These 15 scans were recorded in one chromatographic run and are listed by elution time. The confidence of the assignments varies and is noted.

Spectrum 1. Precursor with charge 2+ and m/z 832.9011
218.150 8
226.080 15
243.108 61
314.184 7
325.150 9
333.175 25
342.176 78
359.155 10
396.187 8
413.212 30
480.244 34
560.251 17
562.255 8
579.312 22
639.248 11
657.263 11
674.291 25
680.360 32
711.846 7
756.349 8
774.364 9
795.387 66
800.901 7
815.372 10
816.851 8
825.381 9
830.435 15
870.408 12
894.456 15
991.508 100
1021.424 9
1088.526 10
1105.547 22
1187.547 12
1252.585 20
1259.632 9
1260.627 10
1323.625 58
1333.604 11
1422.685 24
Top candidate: NQVAM(ox)NPVN(deam)TVFDAK
Confidence: 0.99
Mods: oxidation on M5 and deamidation on N9
Mass error: +0.0 ppm
Observed mass: 1663.788 Da
Residues whose order the peaks leave open: N1-Q2, A14-K15
Fragment matches:
218.150  y2 +AK
333.175  y3 +D
480.244  y4 +F
579.312  y5 +V
680.360  y6 +T
795.387  y7 +N(deam)
894.456  y8 +V
991.508  y9 +P
1105.547  y10 +N
1252.585  y11 +M(ox)
1323.625  y12 +A
1422.685  y13 +V
711.846  y13^2
243.108  b2 +NQ
342.176  b3 +V
413.212  b4 +A
560.251  b5 +M(ox)
674.291  b6 +N
870.408  b8 +PV
1088.526  y10-NH3
226.080  b2-NH3
325.150  b3-NH3
396.187  b4-NH3
657.263  b6-NH3
314.184  a3
800.901  precursor-CH4SO^2

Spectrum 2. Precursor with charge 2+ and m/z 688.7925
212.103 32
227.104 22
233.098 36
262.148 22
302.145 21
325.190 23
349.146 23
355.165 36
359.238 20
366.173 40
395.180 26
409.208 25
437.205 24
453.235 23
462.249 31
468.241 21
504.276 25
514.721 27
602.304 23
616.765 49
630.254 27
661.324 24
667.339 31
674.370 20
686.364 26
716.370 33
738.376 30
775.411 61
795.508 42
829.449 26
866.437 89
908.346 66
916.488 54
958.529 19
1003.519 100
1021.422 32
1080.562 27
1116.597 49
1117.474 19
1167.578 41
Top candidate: GSPNIEMDEHTF
Confidence: 0.80
Could also be: something unlisted, probability 0.20
Observed mass: 1375.570 Da
Fragment matches:
908.346  y7
1021.422  y8 +I
616.765  y10^2 +PN
630.254  y5-H2O
1117.474  y9-H2O

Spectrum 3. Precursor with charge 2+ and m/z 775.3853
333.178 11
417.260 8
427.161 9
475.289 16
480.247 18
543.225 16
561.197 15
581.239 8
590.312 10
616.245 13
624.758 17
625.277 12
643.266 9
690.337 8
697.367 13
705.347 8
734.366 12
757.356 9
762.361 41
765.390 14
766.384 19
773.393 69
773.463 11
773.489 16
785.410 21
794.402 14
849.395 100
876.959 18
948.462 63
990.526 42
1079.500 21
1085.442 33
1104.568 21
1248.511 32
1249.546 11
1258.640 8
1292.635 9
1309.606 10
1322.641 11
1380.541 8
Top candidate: QVAM(ox)NPVNTVFDAK
Confidence: 0.90
Mods: oxidation on M4
Mass error: -3.0 ppm
Observed mass: 1548.756 Da
Residues whose order the peaks leave open: Q1-V2, A3-M4, P6-V7, N8-V10, D12-K14
Fragment matches:
333.178  y3 +DAK
480.247  y4 +F
794.402  y7 +NTV
990.526  y9 +PV
1104.568  y10 +N
1322.641  y12 +AM(ox)
1258.640  y12-CH4SO
543.225  b5-NH3
766.384  precursor-H2O^2

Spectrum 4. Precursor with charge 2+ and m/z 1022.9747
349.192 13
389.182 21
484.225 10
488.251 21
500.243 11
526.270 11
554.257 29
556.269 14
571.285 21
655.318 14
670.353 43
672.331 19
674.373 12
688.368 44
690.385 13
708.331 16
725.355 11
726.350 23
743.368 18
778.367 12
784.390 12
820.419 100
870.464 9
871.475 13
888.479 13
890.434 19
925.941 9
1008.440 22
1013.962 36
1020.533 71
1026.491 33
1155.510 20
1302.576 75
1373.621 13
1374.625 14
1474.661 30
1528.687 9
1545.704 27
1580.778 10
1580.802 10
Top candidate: AGNSGLATAFFNDNNTTMAK
Confidence: 0.90
Mods: none
Mass error: +1.4 ppm
Organism: Arabidopsis thaliana
Observed mass: 2043.935 Da
Residues whose order the peaks leave open: A1-L6, N12-T17, M18-K20
Fragment matches:
349.192  y3 +MAK
1008.440  y9
1155.510  y10 +F
1302.576  y11 +F
1373.621  y12 +A
1474.661  y13 +T
1545.704  y14 +A
500.243  b6
571.285  b7 +A
672.331  b8 +T
743.368  b9 +A
890.434  b10 +F
1528.687  y14-NH3
554.257  b7-NH3
725.355  b9-H2O
726.350  b9-NH3
1013.962  precursor-H2O^2
1374.625  y12 13C

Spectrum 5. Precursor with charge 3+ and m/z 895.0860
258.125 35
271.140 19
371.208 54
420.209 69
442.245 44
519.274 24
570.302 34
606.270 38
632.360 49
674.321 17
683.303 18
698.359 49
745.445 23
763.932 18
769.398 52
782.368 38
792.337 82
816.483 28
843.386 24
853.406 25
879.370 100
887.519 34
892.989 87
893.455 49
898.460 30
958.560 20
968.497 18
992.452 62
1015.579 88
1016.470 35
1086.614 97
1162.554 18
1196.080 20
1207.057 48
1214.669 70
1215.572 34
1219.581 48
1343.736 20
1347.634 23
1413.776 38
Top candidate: none found
Observed mass: 2682.236 Da

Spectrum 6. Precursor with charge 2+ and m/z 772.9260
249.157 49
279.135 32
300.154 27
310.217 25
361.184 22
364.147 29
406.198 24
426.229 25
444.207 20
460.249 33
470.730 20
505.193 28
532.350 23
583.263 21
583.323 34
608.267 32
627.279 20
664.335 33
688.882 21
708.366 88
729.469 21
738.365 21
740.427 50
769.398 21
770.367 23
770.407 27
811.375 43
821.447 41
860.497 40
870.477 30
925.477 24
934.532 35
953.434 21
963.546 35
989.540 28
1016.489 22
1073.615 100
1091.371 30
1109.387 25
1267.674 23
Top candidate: GLETAGGVMTVLIQR
Confidence: 0.70
Could also be: something unlisted, probability 0.30
Observed mass: 1543.837 Da
Fragment matches:
729.469  y6
860.497  y7 +M
1073.615  y10 +GGV
300.154  b3 +GLE
1016.489  b11

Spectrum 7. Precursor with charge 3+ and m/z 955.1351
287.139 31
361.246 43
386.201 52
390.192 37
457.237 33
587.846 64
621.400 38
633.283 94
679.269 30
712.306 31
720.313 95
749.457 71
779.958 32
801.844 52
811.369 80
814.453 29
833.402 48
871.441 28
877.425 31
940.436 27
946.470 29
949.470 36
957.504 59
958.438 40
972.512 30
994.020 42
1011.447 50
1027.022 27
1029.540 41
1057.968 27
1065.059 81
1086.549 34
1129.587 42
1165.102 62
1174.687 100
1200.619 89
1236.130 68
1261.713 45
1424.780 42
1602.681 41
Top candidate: APNGDAWVEAN(deam)GQQYSPSQIGAFILTK
Confidence: 0.80
Could also be: something unlisted, probability 0.20
Observed mass: 2862.383 Da
Fragment matches:
361.246  y3 +LTK
621.400  y5 +FI
749.457  y7 +GA
1174.687  y11
587.846  y11^2
1261.713  y12 +S
1424.780  y13 +Y
1027.022  y19^2
712.306  b7
811.369  b8 +V
1011.447  b10 +EA
1602.681  b15
949.470  precursor-NH3^3
386.201  internal-SQIG

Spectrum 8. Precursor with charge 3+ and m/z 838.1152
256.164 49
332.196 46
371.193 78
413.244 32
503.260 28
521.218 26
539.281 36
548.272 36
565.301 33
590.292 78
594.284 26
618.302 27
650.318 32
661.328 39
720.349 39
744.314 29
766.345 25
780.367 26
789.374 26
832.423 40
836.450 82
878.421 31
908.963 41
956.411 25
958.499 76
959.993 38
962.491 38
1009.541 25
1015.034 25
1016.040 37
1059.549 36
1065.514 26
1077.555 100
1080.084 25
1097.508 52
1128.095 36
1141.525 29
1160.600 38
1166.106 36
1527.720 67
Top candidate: IAADLLVNPAQVNIGNVDELVANK + a sodium ion in place of a proton (+21.982 Da) (site open)
Confidence: 0.40
Could also be: something unlisted, probability 0.60
Observed mass: 2511.324 Da
Fragment matches:
332.196  y3 +ANK
908.963  y17^2
958.499  y18^2 +V
1015.034  y19^2 +L
256.164  b3 +IAA
371.193  b4 +D
503.260  y9-H2O^2

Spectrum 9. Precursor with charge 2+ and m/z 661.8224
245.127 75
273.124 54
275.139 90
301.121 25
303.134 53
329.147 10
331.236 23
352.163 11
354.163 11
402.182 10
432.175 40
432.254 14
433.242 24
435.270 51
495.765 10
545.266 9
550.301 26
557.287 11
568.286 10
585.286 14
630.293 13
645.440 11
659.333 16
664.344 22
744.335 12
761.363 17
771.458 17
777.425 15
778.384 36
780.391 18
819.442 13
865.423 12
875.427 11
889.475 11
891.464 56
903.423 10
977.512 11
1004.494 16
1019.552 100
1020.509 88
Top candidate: (+26)-FEELNNDLFR
Confidence: 0.85
Could also be: something unlisted, probability 0.15
Mods: an acetaldehyde adduct on the N-terminus
Mass error: -0.0 ppm
Observed mass: 1321.630 Da
Residues whose order the peaks leave open: F1-E2, L8-R10
Fragment matches:
435.270  y3 +LFR
550.301  y4 +D
664.344  y5 +N
778.384  y6 +N
891.464  y7 +L
1020.509  y8 +E
303.134  b2 +(+26)-FE
432.175  b3 +E
545.266  b4 +L
761.363  y6-NH3
275.139  a2

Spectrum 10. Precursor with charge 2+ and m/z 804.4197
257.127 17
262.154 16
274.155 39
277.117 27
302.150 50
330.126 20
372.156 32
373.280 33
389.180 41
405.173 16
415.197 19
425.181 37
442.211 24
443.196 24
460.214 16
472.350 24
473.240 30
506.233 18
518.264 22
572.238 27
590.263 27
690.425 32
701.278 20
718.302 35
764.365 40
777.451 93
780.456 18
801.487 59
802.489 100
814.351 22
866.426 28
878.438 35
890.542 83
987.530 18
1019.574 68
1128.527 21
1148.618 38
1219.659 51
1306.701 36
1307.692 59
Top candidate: (+26)-QFSAEEISSMVLIK
Confidence: 0.85
Could also be: something unlisted, probability 0.15
Mods: an acetaldehyde adduct on the N-terminus
Mass error: -1.7 ppm
Observed mass: 1606.825 Da
Residues whose order the peaks leave open: Q1-F2, S9-M10, L12-K14
Fragment matches:
373.280  y3 +LIK
472.350  y4 +V
690.425  y6 +SM
777.451  y7 +S
890.542  y8 +I
1019.574  y9 +E
1148.618  y10 +E
1219.659  y11 +A
1306.701  y12 +S
302.150  b2 +(+26)-QF
389.180  b3 +S
460.214  b4 +A
718.302  b6 +EE
372.156  b3-NH3
442.211  b4-H2O
443.196  b4-NH3
572.238  b5-NH3
701.278  b6-NH3
814.351  b7-NH3
274.155  a2

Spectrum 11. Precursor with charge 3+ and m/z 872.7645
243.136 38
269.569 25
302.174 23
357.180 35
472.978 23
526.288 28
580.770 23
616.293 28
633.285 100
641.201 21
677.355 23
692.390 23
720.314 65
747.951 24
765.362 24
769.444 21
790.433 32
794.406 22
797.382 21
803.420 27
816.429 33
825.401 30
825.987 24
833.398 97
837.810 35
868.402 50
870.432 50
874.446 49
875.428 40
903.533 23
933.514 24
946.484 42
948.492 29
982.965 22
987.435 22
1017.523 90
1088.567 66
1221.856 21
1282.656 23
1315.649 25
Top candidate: (ac)-SINPDEAVAYGAAVQAAILSGEGNEK
Confidence: 0.35
Could also be: something unlisted, probability 0.65
Observed mass: 2615.272 Da
Fragment matches:
633.285  y6
720.314  y7 +S
833.398  y8 +L
946.484  y9 +I
1017.523  y10 +A
1088.567  y11 +A
243.136  b2 +(ac)-SI
357.180  b3 +N
868.402  b8

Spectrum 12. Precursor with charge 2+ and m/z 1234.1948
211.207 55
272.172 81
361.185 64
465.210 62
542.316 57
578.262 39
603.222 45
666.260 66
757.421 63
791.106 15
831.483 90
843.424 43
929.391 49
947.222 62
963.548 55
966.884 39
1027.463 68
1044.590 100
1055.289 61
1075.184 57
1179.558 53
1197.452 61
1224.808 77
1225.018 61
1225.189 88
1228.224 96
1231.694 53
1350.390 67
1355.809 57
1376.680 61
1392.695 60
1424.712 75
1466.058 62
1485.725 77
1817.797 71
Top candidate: LLDVTPLSLGLETAGGVMTTLIPR
Confidence: 0.60
Could also be: something unlisted, probability 0.40
Observed mass: 2466.375 Da
Fragment matches:
272.172  y2 +PR
831.483  y7
1044.590  y10 +GGV
963.548  y19^2
542.316  b5
1225.189  precursor-H2O^2

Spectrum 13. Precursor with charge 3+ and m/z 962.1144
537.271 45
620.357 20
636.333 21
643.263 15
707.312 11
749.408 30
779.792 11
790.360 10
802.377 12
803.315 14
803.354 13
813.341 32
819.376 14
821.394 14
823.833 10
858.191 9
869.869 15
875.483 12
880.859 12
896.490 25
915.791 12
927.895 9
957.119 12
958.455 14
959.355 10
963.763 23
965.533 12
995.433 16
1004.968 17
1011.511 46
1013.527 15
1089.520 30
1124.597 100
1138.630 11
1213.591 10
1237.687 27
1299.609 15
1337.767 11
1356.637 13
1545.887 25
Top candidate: ATNGDTFLGGEDFDNALLDFLVNEFK and a sodium ion in place of a proton (+21.982 Da), position not fixed by the fragments
Confidence: 0.40
Could also be: something unlisted, probability 0.60
Observed mass: 2883.321 Da
Fragment matches:
537.271  y4
636.333  y5 +V
749.408  y6 +L
896.490  y7 +F
1011.511  y8 +D
1124.597  y9 +L
1237.687  y10 +L
1089.520  y19^2
1213.591  y21^2 +TF
1299.609  y23^2 +GD
1356.637  y24^2 +N
707.312  b7
802.377  b8-H2O
803.354  b8-NH3

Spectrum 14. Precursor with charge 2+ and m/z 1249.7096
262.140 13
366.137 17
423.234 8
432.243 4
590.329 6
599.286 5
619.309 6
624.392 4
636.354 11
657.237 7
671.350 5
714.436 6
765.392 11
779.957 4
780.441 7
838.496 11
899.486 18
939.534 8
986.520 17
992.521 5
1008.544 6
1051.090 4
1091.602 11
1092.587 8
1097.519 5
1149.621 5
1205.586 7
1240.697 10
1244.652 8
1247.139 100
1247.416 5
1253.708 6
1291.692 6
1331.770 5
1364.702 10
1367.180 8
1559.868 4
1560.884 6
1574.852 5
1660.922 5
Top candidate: (ac)-ELLLLDVTPLSLGIETLGGVFTR
Confidence: 0.35
Could also be: something unlisted, probability 0.65
Observed mass: 2497.405 Da
Fragment matches:
423.234  y3 +FTR
636.354  y6 +GGV
1092.587  y10
1149.621  y11 +G
1559.868  y15
780.441  y15^2
1660.922  y16 +T
1051.090  y20^2
624.392  b5
838.496  b7 +DV
939.534  b8 +T
619.309  y6-NH3
1331.770  b12-H2O
1240.697  precursor-H2O^2
1560.884  y15 13C

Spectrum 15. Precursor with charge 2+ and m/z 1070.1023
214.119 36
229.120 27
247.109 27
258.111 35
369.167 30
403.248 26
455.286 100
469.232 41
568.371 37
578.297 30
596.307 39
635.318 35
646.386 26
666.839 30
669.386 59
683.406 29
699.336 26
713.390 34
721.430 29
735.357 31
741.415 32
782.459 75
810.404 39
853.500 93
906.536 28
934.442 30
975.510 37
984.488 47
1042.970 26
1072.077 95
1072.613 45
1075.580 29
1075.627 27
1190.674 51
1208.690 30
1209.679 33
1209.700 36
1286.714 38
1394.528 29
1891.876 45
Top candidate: DILLLDVAPLTLGIETVGGVM
Confidence: 0.90
Mods: none
Mass error: -0.4 ppm
Observed mass: 2138.190 Da
Residues whose order the peaks leave open: D1-I2, P9-T11, L12-M21
Fragment matches:
975.510  y10
1286.714  y13 +PLT
229.120  b2 +DI
455.286  b4 +LL
568.371  b5 +L
683.406  b6 +D
782.459  b7 +V
853.500  b8 +A
214.119  internal-VGG

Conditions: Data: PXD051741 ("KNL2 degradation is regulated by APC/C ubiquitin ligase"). The sample was sourced from Arabidopsis thaliana. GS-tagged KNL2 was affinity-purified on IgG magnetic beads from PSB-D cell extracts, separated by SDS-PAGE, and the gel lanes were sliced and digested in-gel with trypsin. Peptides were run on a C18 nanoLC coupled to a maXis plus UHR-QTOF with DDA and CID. Sample conditions: extract: IgG bead affinity purification, in-gel tryptic digest. Cleaved with trypsin. The mass spectrometer was maXis.